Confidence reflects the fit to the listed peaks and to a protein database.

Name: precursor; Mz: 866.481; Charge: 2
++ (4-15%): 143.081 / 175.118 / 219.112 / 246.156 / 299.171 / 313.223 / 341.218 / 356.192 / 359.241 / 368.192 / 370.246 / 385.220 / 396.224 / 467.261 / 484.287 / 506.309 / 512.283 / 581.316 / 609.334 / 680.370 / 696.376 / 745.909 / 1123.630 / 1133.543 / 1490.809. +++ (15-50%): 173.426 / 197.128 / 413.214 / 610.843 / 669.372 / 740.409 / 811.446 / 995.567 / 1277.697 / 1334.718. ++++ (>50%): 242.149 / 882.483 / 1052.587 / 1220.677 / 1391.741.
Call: AAVVGGGPAGLAAAYFLAR [99%]
PTMs: none
Matched intensity: 82%
Observed mass: 1730.947 Da
Identified fragments: y15 (1391.74), b3 (242.15), y12 (1220.68), y8 (882.48), y10 (1052.59), y14 (1334.72), y7 (811.45), y13 (1277.70), y6 (740.41), y9 (995.57), y5 (669.37), y12 2+ (610.84), y4 (506.31), y16 2+ (745.91), a4 (313.22), y16 (1490.81), b7 (512.28), y1 (175.12), b4 (341.22), y11 (1123.63), b8 (609.33), b2 (143.08), y2 (246.16), y3 (359.24), b9 (680.37), a7 (484.29), y15 2+ (696.38)

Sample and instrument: Recorded for this sample: material: cell lysate; treatment: vehicle (DMSO); time: 4 h. Enzymatic digestion was performed using trypsin. The mass spectrometer was Orbitrap Fusion.